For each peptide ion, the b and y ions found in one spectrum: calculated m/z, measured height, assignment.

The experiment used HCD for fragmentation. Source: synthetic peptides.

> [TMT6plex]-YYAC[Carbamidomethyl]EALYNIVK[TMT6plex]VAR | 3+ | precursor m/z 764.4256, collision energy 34
175.119 ; intensité 829 y1
246.156 ; intensité 190 y2
345.224 ; intensité 180 y3
351.745 ; intensité 100 y4²⁺
393.234 ; intensité 949 b1
401.279 ; intensité 130 y5²⁺
457.821 ; intensité 130 y6²⁺
514.843 ; intensité 300 y7²⁺
556.297 ; intensité 370 b2
596.374 ; intensité 390 y8²⁺
627.334 ; intensité 569 b3
652.916 ; intensité 180 y9²⁺
688.435 ; intensité 589 y10²⁺
702.482 ; intensité 340 y4
787.365 ; intensité 320 b4
801.551 ; intensité 460 y5
832.971 ; intensité 200 y12²⁺
868.490 ; intensité 450 y13²⁺
914.635 ; intensité 190 y6
916.407 ; intensité 619 b5
950.022 ; intensité 949 y14²⁺
974.026 ; intensité 180 b12²⁺
987.444 ; intensité 999 b6
1023.560 ; intensité 320 b13²⁺
1028.678 ; intensité 509 y7
1059.079 ; intensité 350 b14²⁺
1100.528 ; intensité 450 b7
1191.741 ; intensité 440 y8
1304.825 ; intensité 160 y9
1375.862 ; intensité 130 y10

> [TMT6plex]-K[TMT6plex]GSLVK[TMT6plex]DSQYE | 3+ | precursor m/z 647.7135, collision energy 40
148.060 ; intensité 450 y1
294.218 ; intensité 350 b1²⁺
311.124 ; intensité 800 y2
322.728 ; intensité 250 b2²⁺
366.244 ; intensité 949 b3²⁺
422.786 ; intensité 900 b4²⁺
472.321 ; intensité 999 b5²⁺
587.428 ; intensité 250 b1
644.450 ; intensité 50 b2
650.950 ; intensité 200 b6²⁺
708.463 ; intensité 700 b7²⁺
731.482 ; intensité 150 b3
751.979 ; intensité 350 b8²⁺
816.008 ; intensité 400 b9²⁺
844.566 ; intensité 200 b4
943.634 ; intensité 200 b5
998.499 ; intensité 200 y6
1097.568 ; intensité 100 y7
1354.705 ; intensité 50 y10

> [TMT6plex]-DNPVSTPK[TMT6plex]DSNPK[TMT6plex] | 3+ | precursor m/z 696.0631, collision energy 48
345.197 ; intensité 989 b1
376.276 ; intensité 270 y1
459.240 ; intensité 949 b2
473.328 ; intensité 999 y2
556.293 ; intensité 410 b3
587.371 ; intensité 60 y3
622.374 ; intensité 80 y7²⁺
655.361 ; intensité 230 b4
674.403 ; intensité 210 y4
706.893 ; intensité 30 b9²⁺
716.414 ; intensité 20 y9²⁺
742.393 ; intensité 160 b5
789.430 ; intensité 90 y5
807.430 ; intensité 40 b11²⁺
843.441 ; intensité 50 b6

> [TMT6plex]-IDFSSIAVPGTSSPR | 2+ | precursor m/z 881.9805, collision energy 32
175.119 ; intensité 90 y1
272.172 ; intensité 140 y2
343.254 ; intensité 420 b1
359.204 ; intensité 70 y3
446.236 ; intensité 50 y4
458.281 ; intensité 999 b2
547.283 ; intensité 20 y5
604.305 ; intensité 30 y6
605.350 ; intensité 210 b3
692.382 ; intensité 180 b4
701.358 ; intensité 909 y7
779.414 ; intensité 260 b5
800.426 ; intensité 190 y8
871.463 ; intensité 300 y9
892.498 ; intensité 240 b6
963.535 ; intensité 589 b7
984.547 ; intensité 110 y10
1062.603 ; intensité 689 b8
1071.579 ; intensité 150 y11
1158.611 ; intensité 210 y12
1216.677 ; intensité 10 b10
1305.680 ; intensité 420 y13
1317.725 ; intensité 10 b11
1404.757 ; intensité 20 b12
1420.707 ; intensité 330 y14
1491.789 ; intensité 20 b13
1588.842 ; intensité 20 b14

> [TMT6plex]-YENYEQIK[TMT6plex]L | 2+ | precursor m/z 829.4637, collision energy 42
393.234 ; intensité 839 b1
489.360 ; intensité 999 y2
522.276 ; intensité 879 b2
602.444 ; intensité 330 y3
636.319 ; intensité 799 b3
730.502 ; intensité 240 y4
763.916 ; intensité 60 b8²⁺
799.382 ; intensité 440 b4
859.545 ; intensité 140 y5
928.425 ; intensité 649 b5
1022.608 ; intensité 80 y6
1056.484 ; intensité 629 b6
1136.651 ; intensité 60 y7
1169.568 ; intensité 200 b7
1265.694 ; intensité 40 y8

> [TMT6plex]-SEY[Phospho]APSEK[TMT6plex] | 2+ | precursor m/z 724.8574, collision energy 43
317.202 ; intensité 420 b1
376.276 ; intensité 759 y1
446.245 ; intensité 629 b2
505.318 ; intensité 200 y2
592.350 ; intensité 120 y3
689.274 ; intensité 460 b3
689.403 ; intensité 999 y4
760.312 ; intensité 450 b4
760.440 ; intensité 200 y5
1003.470 ; intensité 70 y6

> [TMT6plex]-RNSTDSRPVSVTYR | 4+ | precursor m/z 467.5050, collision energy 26
175.119 ; intensité 108 y1
193.639 ; intensité 31 b1²⁺
250.661 ; intensité 46 b2²⁺
338.182 ; intensité 31 y2
349.523 ; intensité 200 b7³⁺
402.214 ; intensité 968 b5²⁺
411.229 ; intensité 61 y7²⁺
439.230 ; intensité 92 y3
443.907 ; intensité 31 b10³⁺
445.730 ; intensité 31 b6²⁺
476.930 ; intensité 46 b11³⁺
510.613 ; intensité 123 b12³⁺
523.781 ; intensité 46 b7²⁺
532.796 ; intensité 999 y9²⁺
538.298 ; intensité 46 y4
564.967 ; intensité 61 b13³⁺
572.307 ; intensité 31 b8²⁺
590.309 ; intensité 138 y10²⁺
625.330 ; intensité 154 y5
640.833 ; intensité 46 y11²⁺
665.357 ; intensité 15 b10²⁺
684.349 ; intensité 61 y12²⁺
724.399 ; intensité 15 y6
741.371 ; intensité 31 y13²⁺
765.415 ; intensité 61 b12²⁺
821.452 ; intensité 108 y7

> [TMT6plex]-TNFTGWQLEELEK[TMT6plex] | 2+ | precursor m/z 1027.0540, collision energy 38
331.218 ; intensité 390 b1
376.276 ; intensité 999 y1
445.261 ; intensité 549 b2
505.318 ; intensité 460 y2
592.329 ; intensité 440 b3
618.402 ; intensité 420 y3
693.377 ; intensité 320 b4
747.445 ; intensité 300 y4
750.398 ; intensité 400 b5
876.488 ; intensité 240 y5
936.478 ; intensité 270 b6
989.572 ; intensité 260 y6
1064.536 ; intensité 330 b7
1117.630 ; intensité 120 y7
1177.620 ; intensité 100 b8
1303.710 ; intensité 60 y8
1306.663 ; intensité 130 b9
1360.731 ; intensité 120 y9
1435.706 ; intensité 110 b10
1461.779 ; intensité 70 y10
1548.790 ; intensité 40 b11
1608.847 ; intensité 30 y11
1722.890 ; intensité 10 y12

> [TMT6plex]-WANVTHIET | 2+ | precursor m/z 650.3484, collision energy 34
249.108 ; intensité 10 y2
362.192 ; intensité 50 y3
416.250 ; intensité 40 b1
469.756 ; intensité 999 b6²⁺
487.287 ; intensité 60 b2
499.251 ; intensité 80 y4
526.298 ; intensité 250 b7²⁺
590.819 ; intensité 410 b8²⁺
601.330 ; intensité 160 b3
700.398 ; intensité 270 b4
801.446 ; intensité 869 b5
884.447 ; intensité 10 y8
938.505 ; intensité 130 b6

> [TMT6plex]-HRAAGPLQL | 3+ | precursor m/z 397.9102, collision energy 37
132.102 ; intensité 160 y1
262.169 ; intensité 40 b2²⁺
297.687 ; intensité 20 b3²⁺
333.206 ; intensité 60 b4²⁺
361.717 ; intensité 999 b5²⁺
367.229 ; intensité 20 b1
410.243 ; intensité 480 b6²⁺
466.785 ; intensité 140 b7²⁺
530.814 ; intensité 30 b8²⁺
594.367 ; intensité 10 b3
722.426 ; intensité 80 b5
819.479 ; intensité 10 b6
932.563 ; intensité 20 b7

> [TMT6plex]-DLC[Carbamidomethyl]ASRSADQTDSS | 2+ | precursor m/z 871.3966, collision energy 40
106.050 ; intensité 10 y1
193.082 ; intensité 80 y2
345.197 ; intensité 549 b1
458.281 ; intensité 150 b2
510.261 ; intensité 50 b7²⁺
527.226 ; intensité 10 y10²⁺
545.779 ; intensité 60 b8²⁺
603.293 ; intensité 999 b9²⁺
618.312 ; intensité 290 b3
667.322 ; intensité 70 b10²⁺
689.349 ; intensité 260 b4
717.846 ; intensité 40 b11²⁺
775.359 ; intensité 470 b12²⁺
776.381 ; intensité 170 b5
818.875 ; intensité 40 b13²⁺
966.412 ; intensité 30 y9
1053.444 ; intensité 40 y10
1090.551 ; intensité 20 b8
1124.481 ; intensité 40 y11
1284.512 ; intensité 60 y12
1397.596 ; intensité 150 y13

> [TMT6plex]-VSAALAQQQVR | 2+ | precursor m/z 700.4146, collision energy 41
175.119 ; intensité 699 y1
274.187 ; intensité 120 y2
329.239 ; intensité 470 b1
402.246 ; intensité 180 y3
416.271 ; intensité 340 b2
487.308 ; intensité 410 b3
530.305 ; intensité 60 y4
558.345 ; intensité 999 b4
658.363 ; intensité 80 y5
671.429 ; intensité 869 b5
729.400 ; intensité 180 y6
742.466 ; intensité 539 b6
842.484 ; intensité 180 y7
870.525 ; intensité 230 b7
913.521 ; intensité 180 y8
984.559 ; intensité 140 y9
1071.591 ; intensité 689 y10
1126.642 ; intensité 20 b9